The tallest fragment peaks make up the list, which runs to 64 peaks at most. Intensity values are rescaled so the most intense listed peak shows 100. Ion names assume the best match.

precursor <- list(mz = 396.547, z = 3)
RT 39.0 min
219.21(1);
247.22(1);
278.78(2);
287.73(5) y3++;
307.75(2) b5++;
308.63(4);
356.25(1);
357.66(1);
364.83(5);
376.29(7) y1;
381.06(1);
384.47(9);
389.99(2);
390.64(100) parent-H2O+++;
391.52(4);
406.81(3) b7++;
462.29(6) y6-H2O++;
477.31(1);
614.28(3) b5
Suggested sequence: VFHDDPTK[TMT6plex] - 98%
Modified residues: a TMT 6/10/11-plex tag on K8
Elemental formula: C51[13C]4H83N12[15N]O16
Theoretical neutral mass: 1186.6185 Da
Intensity explained: 79%
Cleavages seen: 2 of 7
Species: Paratrimastix pyriformis

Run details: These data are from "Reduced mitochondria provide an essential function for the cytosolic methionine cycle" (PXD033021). The sample originates from Paratrimastix pyriformis. Experimental condition: material: cells; tmt channels: differential centrifugation subcellular fractions (LOPIT). The proteins underwent trypsin digestion. Instrument = Orbitrap Fusion; fragmentation = CID. Fragment tolerance: 0.5 m/z.